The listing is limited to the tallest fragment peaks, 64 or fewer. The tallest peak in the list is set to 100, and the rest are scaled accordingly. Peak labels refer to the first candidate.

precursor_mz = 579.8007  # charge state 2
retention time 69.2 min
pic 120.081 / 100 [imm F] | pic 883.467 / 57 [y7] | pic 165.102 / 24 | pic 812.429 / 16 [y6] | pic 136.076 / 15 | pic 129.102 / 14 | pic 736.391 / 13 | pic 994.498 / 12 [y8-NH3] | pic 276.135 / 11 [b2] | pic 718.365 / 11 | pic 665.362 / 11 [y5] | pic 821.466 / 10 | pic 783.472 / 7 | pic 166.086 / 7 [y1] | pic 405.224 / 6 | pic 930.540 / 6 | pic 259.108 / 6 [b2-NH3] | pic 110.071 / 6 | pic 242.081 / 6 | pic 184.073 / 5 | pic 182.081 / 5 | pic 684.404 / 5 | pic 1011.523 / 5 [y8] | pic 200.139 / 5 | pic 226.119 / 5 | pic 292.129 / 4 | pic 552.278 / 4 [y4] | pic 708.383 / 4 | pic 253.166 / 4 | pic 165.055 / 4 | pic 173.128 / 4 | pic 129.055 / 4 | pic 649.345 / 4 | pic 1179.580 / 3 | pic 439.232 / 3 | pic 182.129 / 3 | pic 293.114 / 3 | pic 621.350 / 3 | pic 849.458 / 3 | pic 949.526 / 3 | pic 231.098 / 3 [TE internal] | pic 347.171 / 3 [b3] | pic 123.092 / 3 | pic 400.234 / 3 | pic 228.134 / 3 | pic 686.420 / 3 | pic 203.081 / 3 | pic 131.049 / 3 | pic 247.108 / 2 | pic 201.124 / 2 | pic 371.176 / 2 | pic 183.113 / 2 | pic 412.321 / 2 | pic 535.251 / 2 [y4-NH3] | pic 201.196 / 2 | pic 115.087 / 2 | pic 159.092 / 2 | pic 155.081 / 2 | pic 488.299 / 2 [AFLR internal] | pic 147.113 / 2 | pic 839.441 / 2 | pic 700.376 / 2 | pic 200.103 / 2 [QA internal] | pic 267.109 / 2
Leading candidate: FQAFLRTEF (very high)
Precursor error: -0.1 ppm
Matched intensity: 50%
Bonds covered: 6 of 8
From protein: Regulator of G-protein signaling 3 (RGS3, P49796)
Protein positions: 1087-1095
Neutral mass: 1157.587 Da
Stretches of unproven order: R6-E8

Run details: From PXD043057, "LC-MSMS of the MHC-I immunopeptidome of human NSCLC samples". The sample was sourced from Homo sapiens. Proteogenomic study of the MHC class I immunopeptidome of primary non-small cell lung cancer tumors, using sample-specific RNA-seq databases to identify MHC I-associated peptides and classify them as mutated or unmutated tumor antigens. All runs are tumor samples from individual patients, some injected twice, with no treatment or control groups. The sample: material: lung tumor tissue; clinical group: non-small cell lung carcinoma; extract: MHC class I immunoprecipitation (W6/32), eluted peptides. No protease was used to prepare these peptides. Acquired on orbitrap.